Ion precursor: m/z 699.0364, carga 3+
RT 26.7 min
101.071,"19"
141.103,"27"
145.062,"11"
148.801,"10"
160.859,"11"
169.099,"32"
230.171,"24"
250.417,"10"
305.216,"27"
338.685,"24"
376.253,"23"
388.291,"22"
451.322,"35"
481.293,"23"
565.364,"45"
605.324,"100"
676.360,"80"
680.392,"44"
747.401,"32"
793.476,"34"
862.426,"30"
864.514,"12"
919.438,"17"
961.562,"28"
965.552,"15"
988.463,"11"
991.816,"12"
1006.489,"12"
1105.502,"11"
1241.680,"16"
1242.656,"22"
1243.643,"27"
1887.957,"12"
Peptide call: [+304.2071]-AGGDAADGSQPALDNK[+304.2071]
Conf.: almost certain
Monoisotopic mass: 2094.0839 Da; Mass error: +1.7 ppm; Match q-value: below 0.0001; Source protein: CLIP-associating protein 2 (Clasp2, Q8BRT1); Protein positions: 978-993
Matched peaks:
101.071,"19" immonium Q
141.103,"27" int PA-CO
145.062,"11" int GS
148.801,"10" ?
160.859,"11" ?
169.099,"32" int PA
230.171,"24" ?
250.417,"10" ?
305.216,"27" whole tag
338.685,"24" ?
376.253,"23" b1
388.291,"22" ?
451.322,"35" y1
481.293,"23" y6^2
565.364,"45" y2
605.324,"100" b4
676.360,"80" b5
680.392,"44" y3
747.401,"32" b6
793.476,"34" y4
862.426,"30" b7
864.514,"12" y5
919.438,"17" ?
961.562,"28" y6
965.552,"15" ?
988.463,"11" b9-H2O
991.816,"12" ?
1006.489,"12" b9
1105.502,"11" ?
1241.680,"16" ?
1242.656,"22" ?
1243.643,"27" ?
1887.957,"12" ?

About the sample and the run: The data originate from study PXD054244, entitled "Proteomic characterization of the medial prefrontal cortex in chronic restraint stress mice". Origin (species): Mus musculus. Sample details: material: medial prefrontal cortex. Protein cleavage by trypsin. Instrument of acquisition: Orbitrap Fusion Lumos.